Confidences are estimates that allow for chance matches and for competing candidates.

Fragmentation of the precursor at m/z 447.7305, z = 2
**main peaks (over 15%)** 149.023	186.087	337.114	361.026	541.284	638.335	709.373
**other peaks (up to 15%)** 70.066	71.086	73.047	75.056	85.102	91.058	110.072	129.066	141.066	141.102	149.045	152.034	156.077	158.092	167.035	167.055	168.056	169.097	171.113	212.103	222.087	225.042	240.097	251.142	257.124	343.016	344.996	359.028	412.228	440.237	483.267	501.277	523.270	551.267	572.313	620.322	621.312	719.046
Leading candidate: GQAPTGRAH
Assignment confidence: very high
Modifications: none
Formula: C36H59N15O12
Monoisotopic mass: 893.4468 Da
Error: -0.4 ppm
Cleavages seen: 5 of 8
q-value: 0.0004
Source protein: Autophagy-related protein 9A (ATG9A, Q7Z3C6)
Residues: 661-669
Species: Homo sapiens
Fragment annotation:
ion	m/z
y6	638.335
b2	186.087
y7	709.373
y5	541.284
immonium P	70.066
b3	257.124
y4	440.237
y1	156.077
y6-NH3	621.312
immonium H	110.072
y5-H2O	523.270
int(PTGR)	412.228
int(PTGRA)	483.267
b3-NH3	240.097
int(AP-CO)	141.102
a2	158.092
int(AP)	169.097
y6-H2O	620.322

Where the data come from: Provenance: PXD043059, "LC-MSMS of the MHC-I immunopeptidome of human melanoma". Source organism: Homo sapiens. Sample details: extract: MHC class I immunoprecipitated peptides. The peptides under study were measured in the absence of a protease digestion step. Instrument used: orbitrap.